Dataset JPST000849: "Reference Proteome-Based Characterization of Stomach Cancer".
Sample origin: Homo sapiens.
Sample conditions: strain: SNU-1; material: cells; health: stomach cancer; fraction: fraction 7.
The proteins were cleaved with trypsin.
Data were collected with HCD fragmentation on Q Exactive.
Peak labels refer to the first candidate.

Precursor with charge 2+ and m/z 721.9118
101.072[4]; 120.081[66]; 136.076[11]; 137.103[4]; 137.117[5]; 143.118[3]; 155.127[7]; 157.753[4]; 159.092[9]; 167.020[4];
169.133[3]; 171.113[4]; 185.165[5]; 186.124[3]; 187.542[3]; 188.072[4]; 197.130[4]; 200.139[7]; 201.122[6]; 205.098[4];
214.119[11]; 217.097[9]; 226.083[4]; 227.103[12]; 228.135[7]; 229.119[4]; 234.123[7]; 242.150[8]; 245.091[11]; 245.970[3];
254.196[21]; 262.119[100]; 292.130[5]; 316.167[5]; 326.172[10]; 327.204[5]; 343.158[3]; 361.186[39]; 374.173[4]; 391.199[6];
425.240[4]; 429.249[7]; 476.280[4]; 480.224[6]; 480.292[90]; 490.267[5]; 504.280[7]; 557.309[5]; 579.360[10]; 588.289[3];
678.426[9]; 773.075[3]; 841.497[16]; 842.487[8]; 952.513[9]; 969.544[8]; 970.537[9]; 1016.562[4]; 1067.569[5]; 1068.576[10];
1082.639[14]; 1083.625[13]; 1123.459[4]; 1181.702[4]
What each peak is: {"imm. Q": 101.072, "imm. F": 120.081, "imm. Y": 136.076, "y1-H2O": 137.117, "y1": 155.127, "VP-CO internal": 169.133, "NV-CO internal": 186.124, "VP internal": 197.130, "EV-CO internal": 201.122, "NV internal": 214.119, "PE internal": 227.103, "EV internal": 229.119, "a2": 234.123, "LQ internal": 242.150, "b2-NH3": 245.091, "y2": 254.196, "b2": 262.119, "QY internal": 292.130, "VPE internal": 326.172, "NVL internal": 327.204, "b3": 361.186, "QYV internal": 391.199, "VVPE internal": 425.240, "y4": 480.292, "QYVV internal": 490.267, "VLQY internal": 504.280, "y5": 579.360, "y6": 678.426, "y7": 841.497, "y8": 969.544, "y9": 1082.639, "y10": 1181.702}
What it could be:
#1 FNVLQYVVPEVK(+8.01) (confidence 0.99)
Cleavages seen: 9 of 11; Protein match: Eukaryotic translation initiation factor 3 subunit A (EIF3A, Q14152); Organism: Homo sapiens